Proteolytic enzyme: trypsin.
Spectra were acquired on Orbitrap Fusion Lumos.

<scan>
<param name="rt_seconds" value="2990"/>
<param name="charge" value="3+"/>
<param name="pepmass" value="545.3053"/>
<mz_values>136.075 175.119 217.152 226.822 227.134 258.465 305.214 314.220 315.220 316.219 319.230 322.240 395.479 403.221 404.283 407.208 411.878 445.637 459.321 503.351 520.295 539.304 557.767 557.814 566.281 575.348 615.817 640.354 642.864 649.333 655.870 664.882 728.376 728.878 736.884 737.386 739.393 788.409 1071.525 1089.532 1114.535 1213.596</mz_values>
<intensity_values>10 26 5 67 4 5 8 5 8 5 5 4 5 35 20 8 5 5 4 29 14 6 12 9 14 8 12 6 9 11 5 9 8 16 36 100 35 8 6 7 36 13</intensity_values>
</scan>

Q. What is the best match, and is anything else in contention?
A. (+304.21)-VVPNDREITMR
Confidence: 0.99

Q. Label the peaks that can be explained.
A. y1 (175.119), whole tag (305.214), y6^2+ (403.221), b1 (404.283), y3 (407.208), b2 (503.351), y4 (520.295), parent-H2O^3+ (539.304), y9-NH3^2+ (557.767), b7^2+ (557.814), y9^2+ (566.281), y10^2+ (615.817), y5 (649.333), b9-H2O^2+ (655.870), b9^2+ (664.882), y6-NH3 (788.409), y9-NH3 (1114.535), y10-NH3 (1213.596)